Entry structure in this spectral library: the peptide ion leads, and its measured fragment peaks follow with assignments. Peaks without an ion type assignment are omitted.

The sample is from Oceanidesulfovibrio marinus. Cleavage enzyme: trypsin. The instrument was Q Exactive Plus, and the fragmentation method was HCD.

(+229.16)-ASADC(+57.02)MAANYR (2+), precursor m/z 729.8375
	104.053 ... 148 = imm M
	136.076 ... 212 = imm Y
	158.092 ... 167 = y1-17
	175.119 ... 829 = y1
	230.170 ... 889 = intact tag
	273.212 ... 326 = a1
	301.207 ... 568 = b1
	321.155 ... 242 = y2-17
	338.181 ... 131 = y2
	388.239 ... 253 = b2
	435.199 ... 180 = y3-17
	459.275 ... 124 = b3
	523.261 ... 103 = y4
	574.303 ... 1000 = b4
	734.334 ... 250 = b5
	865.369 ... 203 = b6
	885.370 ... 829 = y7
	936.411 ... 294 = b7
	1000.391 ... 110 = y8
	1007.450 ... 207 = b8
	1071.434 ... 137 = y9
	1121.487 ... 226 = b9
	1158.468 ... 370 = y10
	1284.542 ... 94 = b10
Assignment confidence: secure

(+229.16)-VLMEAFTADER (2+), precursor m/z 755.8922
	120.081 ... 56 = imm F
	175.119 ... 270 = y1
	230.170 ... 325 = intact tag
	287.135 ... 34 = y2-17
	301.243 ... 150 = a1
	304.161 ... 1000 = y2
	329.238 ... 276 = b1
	442.322 ... 143 = b2
	573.362 ... 69 = b3
	684.397 ... 35 = b4-18
	702.405 ... 128 = b4
	773.442 ... 115 = b5
	809.377 ... 56 = y7
	920.510 ... 58 = b6
	938.421 ... 36 = y8
	1021.558 ... 45 = b7
	1069.461 ... 61 = y9
	1182.544 ... 109 = y10
	1207.622 ... 229 = b9
Assignment confidence: secure

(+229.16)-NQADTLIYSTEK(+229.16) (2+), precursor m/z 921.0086
	230.170 ... 796 = intact tag
	344.212 ... 437 = b1
	376.275 ... 671 = y1
	444.276 ... 71 = a2
	472.271 ... 326 = b2
	505.317 ... 173 = y2
	543.308 ... 269 = b3
	606.366 ... 176 = y3
	658.335 ... 1000 = b4
	693.398 ... 403 = y4
	759.383 ... 220 = b5
	856.461 ... 550 = y5
	872.466 ... 458 = b6
	912.001 ... 335 = p-18(2+)
	912.497 ... 529 = p-17(2+)
	969.544 ... 288 = y6
	985.552 ... 428 = b7
	1082.630 ... 116 = y7
	1148.614 ... 176 = b8
	1183.676 ... 409 = y8
	1235.648 ... 63 = b9
	1298.704 ... 115 = y9
	1299.713 ... 121 = y9 iso1
	1369.743 ... 106 = y10
	1465.737 ... 99 = b11
	1497.798 ... 75 = y11
Assignment confidence: secure

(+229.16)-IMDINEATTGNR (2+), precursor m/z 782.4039
	112.087 ... 66 = imm R-17
	158.092 ... 74 = y1-17
	175.119 ... 380 = y1
	230.170 ... 1000 = intact tag
	272.135 ... 85 = y2-17
	315.259 ... 362 = a1
	329.157 ... 88 = y3-17
	343.254 ... 609 = b1
	346.183 ... 73 = y3
	430.205 ... 82 = y4-17
	474.296 ... 160 = b2
	589.321 ... 789 = b3
	619.315 ... 293 = y6
	702.405 ... 147 = b4
	773.396 ... 231 = p-18(2+)
	773.894 ... 395 = p-17(2+)
	816.450 ... 84 = b5
	862.400 ... 95 = y8
	945.491 ... 178 = b6
	975.485 ... 496 = y9
	1016.529 ... 124 = b7
	1090.512 ... 133 = y10
	1221.551 ... 320 = y11
Assignment confidence: secure

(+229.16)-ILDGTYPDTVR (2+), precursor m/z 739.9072
	136.076 ... 168 = imm Y
	158.092 ... 89 = y1-17
	175.119 ... 663 = y1
	230.170 ... 899 = intact tag
	314.134 ... 101 = int. PDT
	315.259 ... 343 = a1
	343.253 ... 551 = b1
	375.234 ... 1000 = y3
	456.338 ... 200 = b2
	570.287 ... 109 = y5-17
	571.364 ... 765 = b3
	587.315 ... 98 = y5
	729.434 ... 186 = b5
	730.901 ... 212 = p-18(2+)
	892.497 ... 261 = b6
	908.446 ... 689 = y8
	1023.473 ... 131 = y9
	1104.577 ... 312 = b8
	1136.557 ... 295 = y10
Assignment confidence: secure